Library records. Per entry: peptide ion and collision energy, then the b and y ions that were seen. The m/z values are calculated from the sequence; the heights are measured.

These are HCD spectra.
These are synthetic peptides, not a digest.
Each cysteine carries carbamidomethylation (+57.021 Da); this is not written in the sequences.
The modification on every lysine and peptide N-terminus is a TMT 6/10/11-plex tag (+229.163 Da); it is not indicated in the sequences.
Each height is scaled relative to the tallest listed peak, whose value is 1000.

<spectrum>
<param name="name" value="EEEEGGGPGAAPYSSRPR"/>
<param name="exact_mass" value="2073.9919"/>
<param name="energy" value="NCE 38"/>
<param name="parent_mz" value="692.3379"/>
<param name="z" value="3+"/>
<moz>175.1190 258.1561 272.1717 301.6721 359.2128 383.2037 428.2728 431.7301 467.2487 488.2554 502.7672 515.3049 531.2780 579.8044 602.3369 608.3151 617.2980 636.8258 665.3365 729.8578 746.3406 765.4002 794.3792 803.3621 858.9005 860.3835 862.4530 902.4210 917.4050 933.4901 950.9474 1004.5272 1014.4578 1061.5487 1071.4792 1142.5164 1158.6014 1213.5535 1329.6658</moz>
<y>70 20 190 30 120 20 20 660 220 140 40 40 10 160 90 50 220 40 170 80 190 80 40 120 60 230 580 40 1000 120 70 40 20 50 190 130 20 100 10</y>
<label>"y1" "y4++" "y2" "y5++" "b1" "y6++" "y3" "y7++" "y8++" "b2" "y9++" "y4" "y10++" "y11++" "y5" "y12++" "b3" "y13++" "y14++" "y15++" "b4" "y6" "y16++" "b5" "y17++" "b6" "y7" "b16++" "b7" "y8" "b17++" "y9" "b8" "y10" "b9" "b10" "y11" "b11" "y14"</label>
</spectrum>

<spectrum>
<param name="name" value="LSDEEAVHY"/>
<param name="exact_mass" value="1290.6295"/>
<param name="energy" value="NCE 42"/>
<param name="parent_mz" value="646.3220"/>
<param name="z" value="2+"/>
<moz>319.1401 343.2543 430.2863 545.3132 674.3558 803.3984 874.4355 973.5040</moz>
<y>220 120 70 450 440 1000 440 40</y>
<label>"y2" "b1" "b2" "b3" "b4" "b5" "b6" "b7"</label>
</spectrum>

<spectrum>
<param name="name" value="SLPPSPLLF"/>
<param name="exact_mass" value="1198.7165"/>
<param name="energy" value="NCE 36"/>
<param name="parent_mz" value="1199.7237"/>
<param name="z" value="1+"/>
<moz>279.1703 317.2022 430.2863 489.3072 527.3391 576.3392 673.3920 711.4238 770.4447 921.5607</moz>
<y>70 890 1000 170 130 40 100 210 900 70</y>
<label>"y2" "b1" "b2" "y4" "b3" "y5" "y6" "b5" "y7" "b7"</label>
</spectrum>

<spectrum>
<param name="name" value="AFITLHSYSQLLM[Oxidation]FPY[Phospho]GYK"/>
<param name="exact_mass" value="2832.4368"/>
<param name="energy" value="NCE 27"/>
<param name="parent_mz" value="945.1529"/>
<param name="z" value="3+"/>
<moz>376.2757 468.7251 500.2949 542.2593 596.3605 625.3425 662.4075 689.3718 745.9139 775.4915 802.4559 839.3902 875.9736 912.5505 936.4429 949.5078 1083.5114 1230.5468 1343.6309</moz>
<y>120 310 50 210 60 80 50 340 560 60 440 80 850 100 1000 380 350 170 50</y>
<label>"y1" "y5++" "b7++" "y6++" "y3" "b9++" "b4" "b10++" "b11++" "b5" "b12++" "y4" "b13++" "b6" "y5" "b14++" "y6" "y7" "y8"</label>
</spectrum>

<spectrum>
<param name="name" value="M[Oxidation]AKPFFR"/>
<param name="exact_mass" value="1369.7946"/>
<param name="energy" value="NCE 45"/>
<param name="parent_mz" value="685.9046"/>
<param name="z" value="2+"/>
<moz>175.1190 322.1874 377.2056 462.2869 469.2558 497.8054 525.3145 566.3085 923.5665 994.6036 1049.6218</moz>
<y>1000 190 70 80 40 140 120 720 130 490 50</y>
<label>"y1" "y2" "b1" "y5++" "y3" "y6++" "b5++" "y4" "y5" "y6" "b5"</label>
</spectrum>

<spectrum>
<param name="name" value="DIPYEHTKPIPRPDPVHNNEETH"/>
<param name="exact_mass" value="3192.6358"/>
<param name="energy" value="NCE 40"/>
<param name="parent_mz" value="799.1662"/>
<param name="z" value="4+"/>
<moz>156.0768 257.1244 345.1971 386.1670 458.2812 481.6063 492.7531 513.9572 543.2769 555.3340 629.2526 636.0366 706.7298 718.3973 721.9058 739.0807 743.2955 770.4322 772.1035 817.7898 826.9742 847.4399 855.8041 880.3544 984.4988 1059.5911 1076.4756 1085.5465</moz>
<y>1000 260 690 20 380 30 50 10 30 60 20 30 480 90 100 40 40 20 90 40 50 180 20 40 50 80 70 20</y>
<label>"y1" "y2" "b1" "y3" "b2" "b8+++" "b6++" "b9+++" "b7++" "b3" "y5" "b12+++" "b14+++" "b4" "b8++" "b15+++" "y6" "b9++" "b16+++" "b17+++" "b10++" "b5" "b18+++" "y7" "b6" "b14++" "y9" "b7"</label>
</spectrum>

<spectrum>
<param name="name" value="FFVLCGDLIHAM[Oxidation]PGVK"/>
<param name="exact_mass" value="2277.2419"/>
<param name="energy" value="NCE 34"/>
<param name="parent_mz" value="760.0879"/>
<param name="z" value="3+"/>
<moz>315.2128 376.2757 377.2386 475.3441 492.7785 524.3070 532.3656 549.3206 605.8626 623.3754 629.4184 716.3864 736.4595 751.9050 776.4538 825.4227 847.4909 896.4902 951.9940 984.5498 1068.5386 1181.6227 1294.7067</moz>
<y>30 182 91 30 394 91 61 61 91 121 1000 545 182 455 182 273 182 30 30 61 273 212 212</y>
<label>"y4++" "y1" "b1" "y2" "y7++" "b2" "y3" "y8++" "y9++" "b3" "y4" "b10++" "b4" "b11++" "y5" "b12++" "y6" "b5" "b15++" "y7" "b7" "b8" "b9"</label>
</spectrum>

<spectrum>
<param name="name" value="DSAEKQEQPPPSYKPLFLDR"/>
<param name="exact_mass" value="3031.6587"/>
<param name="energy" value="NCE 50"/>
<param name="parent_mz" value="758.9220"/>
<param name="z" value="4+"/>
<moz>175.1190 290.1459 332.1949 345.1971 403.2299 432.2292 495.2870 503.2663 550.2984 559.3163 623.8376 632.3089 640.8818 663.3824 684.3979 687.8669 732.9243 736.3933 760.4352 781.4506 833.4460 989.5668 1117.6254 1246.6680 1280.7565 1367.7885 1374.7266 1464.8412 1561.8939 1658.9468</moz>
<y>1000 70 10 470 70 380 340 470 130 340 400 640 10 50 30 180 100 30 470 60 90 60 70 50 20 40 20 80 50 30</y>
<label>"y1" "y2" "y5++" "b1" "y3" "b2" "b5++" "b3" "y4" "b6++" "b7++" "b4" "y8++" "y5" "y9++" "b8++" "y10++" "b9++" "y6" "y11++" "b11++" "b5" "b6" "b7" "y8" "y9" "b8" "y10" "y11" "y12"</label>
</spectrum>

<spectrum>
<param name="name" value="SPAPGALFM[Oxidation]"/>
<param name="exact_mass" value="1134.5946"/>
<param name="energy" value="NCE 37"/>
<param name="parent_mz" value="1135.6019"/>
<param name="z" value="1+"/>
<moz>166.0532 313.1216 317.2022 414.2550 426.2057 485.2921 497.2428 582.3448 639.3663 651.3171 710.4034 819.4069 823.4875 970.5559</moz>
<y>70 130 700 90 20 1000 10 30 310 140 610 10 300 70</y>
<label>"y1" "y2" "b1" "b2" "y3" "b3" "y4" "b4" "b5" "y6" "b6" "y8" "b7" "b8"</label>
</spectrum>

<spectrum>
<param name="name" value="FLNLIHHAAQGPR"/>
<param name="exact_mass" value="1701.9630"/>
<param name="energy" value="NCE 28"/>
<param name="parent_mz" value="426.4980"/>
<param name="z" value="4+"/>
<moz>136.5895 165.1002 175.1190 229.1295 272.1717 291.8195 329.1932 329.5141 367.2088 368.6961 368.8887 377.2386 392.5677 416.2468 437.2256 457.2518 484.3000 490.3227 493.7676 528.2889 550.3096 552.8294 588.3480 599.3260 604.3656 607.3311 623.8665 717.4497 736.3849 830.5338 873.4438 967.5927</moz>
<y>20 20 90 20 90 20 450 40 40 490 30 830 30 50 1000 430 90 620 350 220 190 230 190 530 990 100 160 320 530 70 60 70</y>
<label>"y2++" "y3++" "y1" "y4++" "y2" "y8+++" "y3" "y9+++" "y10+++" "y7++" "b7+++" "b1" "b8+++" "b9+++" "y8++" "y4" "b6++" "b2" "y9++" "y5" "y10++" "b7++" "b8++" "y6" "b3" "y11++" "b9++" "b4" "y7" "b5" "y8" "b6"</label>
</spectrum>

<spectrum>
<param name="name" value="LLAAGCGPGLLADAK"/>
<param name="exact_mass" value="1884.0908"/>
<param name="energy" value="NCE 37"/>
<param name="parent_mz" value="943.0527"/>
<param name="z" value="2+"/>
<moz>343.2543 376.2757 447.3128 456.3383 507.3133 527.3754 562.3398 598.4125 633.3769 655.4340 746.4610 815.4647 859.5450 872.4861 916.5665 1013.6193 1026.5604 1070.6407 1139.6444 1230.6714 1252.7285 1287.6929 1323.7656 1358.7300 1429.7671 1438.7926 1509.8297 1542.8511</moz>
<y>630 250 1000 580 20 580 220 320 240 160 190 170 50 170 40 150 100 150 110 50 70 140 30 100 90 120 20 60</y>
<label>"b1" "y1" "y2" "b2" "y8++" "b3" "y3" "b4" "y4" "b5" "y5" "b6" "y6" "b7" "y7" "y8" "b9" "y9" "b10" "y10" "b11" "y11" "b12" "y12" "y13" "b13" "b14" "y14"</label>
</spectrum>

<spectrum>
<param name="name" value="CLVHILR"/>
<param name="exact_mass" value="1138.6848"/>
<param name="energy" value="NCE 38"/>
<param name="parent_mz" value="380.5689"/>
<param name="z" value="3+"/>
<moz>175.1190 269.6766 288.2030 370.2097 390.2009 401.2871 503.2849 538.3460 602.3533 637.4144 750.4985</moz>
<y>350 150 230 20 1000 390 470 270 190 40 20</y>
<label>"y1" "y4++" "y2" "b4++" "b1" "y3" "b2" "y4" "b3" "y5" "y6"</label>
</spectrum>

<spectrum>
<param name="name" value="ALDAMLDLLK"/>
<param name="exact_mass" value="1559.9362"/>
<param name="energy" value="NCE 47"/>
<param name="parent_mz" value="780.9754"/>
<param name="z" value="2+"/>
<moz>301.2073 376.2757 414.2914 489.3598 529.3184 600.3555 602.4438 717.4708 731.3959 830.5549 844.4800 959.5070 961.5953 1032.6324 1072.5909</moz>
<y>600 410 190 160 1000 440 180 60 220 30 60 290 10 20 20</y>
<label>"b1" "y1" "b2" "y2" "b3" "b4" "y3" "y4" "b5" "y5" "b6" "b7" "y6" "y7" "b8"</label>
</spectrum>